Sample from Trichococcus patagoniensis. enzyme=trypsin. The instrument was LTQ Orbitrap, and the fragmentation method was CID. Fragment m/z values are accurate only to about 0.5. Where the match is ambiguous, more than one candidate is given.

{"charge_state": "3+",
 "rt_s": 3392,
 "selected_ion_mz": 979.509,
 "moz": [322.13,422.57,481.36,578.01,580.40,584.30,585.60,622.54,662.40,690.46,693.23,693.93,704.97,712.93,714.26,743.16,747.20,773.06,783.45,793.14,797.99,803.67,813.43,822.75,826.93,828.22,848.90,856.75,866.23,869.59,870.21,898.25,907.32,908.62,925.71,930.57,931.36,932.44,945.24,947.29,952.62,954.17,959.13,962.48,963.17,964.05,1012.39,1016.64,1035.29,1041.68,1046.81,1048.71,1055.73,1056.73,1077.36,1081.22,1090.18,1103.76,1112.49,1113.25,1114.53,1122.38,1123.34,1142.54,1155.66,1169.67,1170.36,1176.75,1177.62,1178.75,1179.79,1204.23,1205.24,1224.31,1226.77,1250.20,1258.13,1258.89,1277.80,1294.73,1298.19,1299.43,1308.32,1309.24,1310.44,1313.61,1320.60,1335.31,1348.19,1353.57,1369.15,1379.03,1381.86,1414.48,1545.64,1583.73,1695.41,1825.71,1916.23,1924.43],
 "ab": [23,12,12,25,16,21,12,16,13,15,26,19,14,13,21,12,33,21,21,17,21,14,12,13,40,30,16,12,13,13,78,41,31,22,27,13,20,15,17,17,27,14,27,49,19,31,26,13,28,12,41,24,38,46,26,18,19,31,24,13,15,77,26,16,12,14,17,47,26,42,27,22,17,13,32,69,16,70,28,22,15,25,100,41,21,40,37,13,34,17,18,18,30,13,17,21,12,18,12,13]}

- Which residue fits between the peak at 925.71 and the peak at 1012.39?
  The two peaks differ by 86.68; this matches serine (S), residue mass 87.03.

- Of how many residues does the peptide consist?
  A total of 28 residues.

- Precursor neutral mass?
  Mass (neutral) 2935.505 Da, computed as (m/z − 1.00728) × 3.

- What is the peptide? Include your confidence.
  AKVPAILPAATGDSVTMDGESVLEYVFR, confident, 99%

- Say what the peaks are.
  322.13 = y2, 580.40 = b6, 584.30 = y4, 747.20 = b16²⁺, 803.67 = b17-H2O²⁺, 870.21 = b18²⁺, 898.25 = b19²⁺, 925.71 = y7, 952.62 = y17²⁺, 954.17 = b20-H2O²⁺, 963.17 = b20²⁺, 1012.39 = y8, 1016.64 = b11-NH3, 1103.76 = b23-H2O²⁺, 1112.49 = b23²⁺, 1122.38 = y21²⁺, 1258.89 = b25²⁺, 1308.32 = b26²⁺, 1313.61 = y11, 1369.15 = y26²⁺, 1381.86 = b27²⁺, 1545.64 = y13

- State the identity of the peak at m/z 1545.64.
  What appears at m/z 1545.64 is y13, namely the last 13 residues (TMDGESVLEYVFR), charge 1+.

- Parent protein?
  Amino acid/amide ABC transporter substrate-binding protein (HAAT family) (C8U37_106109, A0A2T5IMD8), residues 120 to 147.